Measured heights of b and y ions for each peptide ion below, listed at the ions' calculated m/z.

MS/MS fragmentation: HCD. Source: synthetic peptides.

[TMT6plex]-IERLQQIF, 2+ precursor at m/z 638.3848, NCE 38
166.086 / 222 "y1",
279.170 / 148 "y2",
343.254 / 703 "b1",
435.274 / 259 "b5²⁺",
472.297 / 148 "b2",
499.303 / 999 "b6²⁺",
555.845 / 407 "b7²⁺",
628.398 / 74 "b3",
741.482 / 111 "b4",
804.473 / 111 "y6",
869.541 / 111 "b5",
933.515 / 148 "y7",
997.599 / 148 "b6"

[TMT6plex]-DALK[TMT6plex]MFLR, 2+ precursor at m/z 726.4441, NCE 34
175.119 / 290 "y1",
288.203 / 30 "y2",
345.197 / 160 "b1",
416.234 / 50 "b2",
435.271 / 30 "y3",
443.792 / 20 "b4²⁺",
462.289 / 20 "y5²⁺",
509.312 / 50 "b5²⁺",
518.831 / 20 "y6²⁺",
529.318 / 30 "b3",
554.349 / 999 "y7²⁺",
566.312 / 50 "y4",
582.846 / 100 "b6²⁺",
639.388 / 170 "b7²⁺",
886.576 / 40 "b4",
923.570 / 40 "y5",
1017.617 / 30 "b5",
1036.654 / 30 "y6",
1107.691 / 110 "y7",
1164.685 / 50 "b6",
1277.769 / 110 "b7"

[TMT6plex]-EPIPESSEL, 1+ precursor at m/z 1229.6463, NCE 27
359.213 / 330 "b1",
456.266 / 80 "b2",
569.350 / 999 "b3",
661.304 / 450 "y6",
666.402 / 10 "b4",
774.388 / 20 "y7",
795.445 / 160 "b5",
871.441 / 390 "y8",
882.477 / 110 "b6",
969.509 / 80 "b7",
1098.552 / 150 "b8"

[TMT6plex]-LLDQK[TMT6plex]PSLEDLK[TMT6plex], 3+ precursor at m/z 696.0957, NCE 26
489.360 / 333 "y2",
528.845 / 333 "b5²⁺",
571.365 / 666 "b3",
758.461 / 999 "y9²⁺",
799.464 / 666 "b10²⁺"

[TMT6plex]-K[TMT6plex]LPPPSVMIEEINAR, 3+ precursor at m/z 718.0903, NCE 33
175.119 / 140 "y1",
246.156 / 20 "y2",
294.218 / 200 "b1²⁺",
350.760 / 999 "b2²⁺",
360.199 / 30 "y3",
399.286 / 589 "b3²⁺",
422.730 / 10 "y7²⁺",
447.812 / 70 "b4²⁺",
473.283 / 130 "y4",
539.855 / 330 "b6²⁺",
587.428 / 290 "b1",
589.389 / 400 "b7²⁺",
602.326 / 130 "y5",
629.827 / 60 "y11²⁺",
654.909 / 350 "b8²⁺",
678.353 / 370 "y12²⁺",
700.512 / 460 "b2",
711.451 / 120 "b9²⁺",
726.879 / 350 "y13²⁺",
731.368 / 290 "y6",
775.973 / 80 "b10²⁺",
797.565 / 30 "b3",
840.494 / 100 "b11²⁺",
844.452 / 180 "y7",
897.036 / 20 "b12²⁺",
975.493 / 190 "y8",
1074.561 / 60 "y9",
1161.593 / 90 "y10",
1177.771 / 40 "b7",
1258.646 / 220 "y11",
1355.699 / 150 "y12",
1452.752 / 120 "y13"

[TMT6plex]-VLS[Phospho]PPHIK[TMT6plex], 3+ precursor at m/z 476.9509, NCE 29
313.713 / 180 "y3²⁺",
329.239 / 50 "b1",
362.239 / 150 "y4²⁺",
376.276 / 460 "y1",
410.766 / 999 "y5²⁺",
442.323 / 30 "b2",
470.746 / 100 "b6²⁺",
489.360 / 649 "y2",
527.288 / 30 "b7²⁺",
626.419 / 200 "y3",
723.471 / 120 "y4"

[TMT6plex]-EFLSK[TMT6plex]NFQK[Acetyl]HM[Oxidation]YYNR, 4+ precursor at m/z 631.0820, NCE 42
175.119 / 490 "y1",
289.162 / 100 "y2",
359.213 / 360 "b1",
450.195 / 30 "y6²⁺",
452.225 / 240 "y3",
506.281 / 410 "b2",
532.331 / 539 "b5²⁺",
541.648 / 40 "b9³⁺",
589.353 / 999 "b6²⁺",
615.289 / 559 "y4",
619.365 / 240 "b3",
662.887 / 450 "b7²⁺",
706.397 / 140 "b4",
726.916 / 759 "b8²⁺",
762.324 / 70 "y5",
811.969 / 200 "b9²⁺",
899.383 / 30 "y6",
1177.698 / 20 "b6"

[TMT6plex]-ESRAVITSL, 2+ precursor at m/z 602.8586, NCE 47
132.102 / 785 "y1",
219.134 / 999 "y2",
320.182 / 143 "y3",
337.195 / 892 "b4²⁺",
359.213 / 999 "b1",
386.729 / 749 "b5²⁺",
443.271 / 214 "b6²⁺",
446.245 / 428 "b2",
493.795 / 178 "b7²⁺",
537.311 / 143 "b8²⁺",
602.346 / 250 "b3",
673.383 / 178 "b4",
772.451 / 214 "b5",
846.504 / 428 "y8"

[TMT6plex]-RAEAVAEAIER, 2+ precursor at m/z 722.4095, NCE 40
175.119 / 999 "y1",
304.162 / 70 "y2",
378.732 / 60 "b5²⁺",
386.271 / 200 "b1",
414.250 / 110 "b6²⁺",
417.246 / 50 "y3",
457.308 / 20 "b2",
478.772 / 500 "b7²⁺",
488.283 / 380 "y4",
514.290 / 460 "b8²⁺",
570.832 / 40 "b9²⁺",
586.351 / 110 "b3",
617.325 / 40 "y5",
635.354 / 100 "b10²⁺",
657.388 / 50 "b4",
688.362 / 80 "y6",
756.457 / 80 "b5",
787.431 / 50 "y7",
827.494 / 70 "b6",
858.468 / 140 "y8",
956.536 / 240 "b7",
987.511 / 70 "y9",
1027.573 / 170 "b8",
1058.548 / 200 "y10",
1140.657 / 40 "b9"

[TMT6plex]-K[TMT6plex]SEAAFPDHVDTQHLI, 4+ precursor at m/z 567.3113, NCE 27
132.102 / 160 "y1",
245.186 / 300 "y2",
294.218 / 20 "b1²⁺",
382.245 / 90 "y3",
402.255 / 20 "b3²⁺",
437.774 / 20 "b4²⁺",
473.292 / 130 "b5²⁺",
481.266 / 849 "b9³⁺",
481.756 / 150 "y8²⁺",
514.289 / 220 "b10³⁺",
546.826 / 240 "b6²⁺",
552.631 / 240 "b11³⁺",
586.314 / 200 "b12³⁺",
587.796 / 50 "y10²⁺",
611.351 / 60 "y5",
629.000 / 929 "b13³⁺",
652.866 / 829 "b8²⁺",
674.686 / 999 "b14³⁺",
721.396 / 100 "b9²⁺",
726.378 / 260 "y6",
770.930 / 30 "b10²⁺",
825.446 / 160 "y7",
942.996 / 70 "b13²⁺"

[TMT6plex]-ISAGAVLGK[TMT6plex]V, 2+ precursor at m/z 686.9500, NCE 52
343.254 / 999 "b1",
430.286 / 629 "b2",
475.344 / 110 "y2",
501.323 / 310 "b3",
532.366 / 230 "y3",
558.345 / 879 "b4",
629.382 / 629 "b5",
645.450 / 150 "y4",
728.450 / 140 "b6",
744.518 / 30 "y5",
815.555 / 10 "y6",
841.534 / 30 "b7",
898.556 / 10 "b8"

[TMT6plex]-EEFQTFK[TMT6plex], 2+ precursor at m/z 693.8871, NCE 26
359.213 / 789 "b1",
376.276 / 789 "y1",
488.255 / 999 "b2",
523.344 / 420 "y2",
624.392 / 569 "y3",
635.324 / 480 "b3",
752.450 / 390 "y4",
763.382 / 500 "b4",
864.430 / 260 "b5",
899.519 / 559 "y5",
1011.498 / 300 "b6",
1028.561 / 350 "y6"

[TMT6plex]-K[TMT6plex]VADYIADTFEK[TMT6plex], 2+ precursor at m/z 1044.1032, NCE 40
376.276 / 659 "y1",
505.318 / 210 "y2",
574.858 / 40 "b6²⁺",
587.428 / 689 "b1",
652.387 / 120 "y3",
667.890 / 90 "b8²⁺",
686.497 / 200 "b2",
753.434 / 310 "y4",
757.534 / 120 "b3",
868.461 / 150 "y5",
872.561 / 999 "b4",
939.498 / 140 "y6",
1035.624 / 310 "b5",
1148.708 / 170 "b6",
1215.646 / 140 "y8",
1334.772 / 250 "b8",
1401.710 / 90 "y10"

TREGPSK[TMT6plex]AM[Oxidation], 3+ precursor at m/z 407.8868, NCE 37
166.053 / 769 "y1",
222.614 / 10 "b4²⁺",
237.090 / 280 "y2",
258.156 / 140 "b2",
271.140 / 20 "b5²⁺",
387.199 / 100 "b3",
389.720 / 10 "y5²⁺",
444.220 / 629 "b4",
493.285 / 999 "b7²⁺",
528.804 / 140 "b8²⁺",
541.273 / 10 "b5",
594.348 / 30 "y3",
628.305 / 110 "b6",
681.380 / 30 "y4"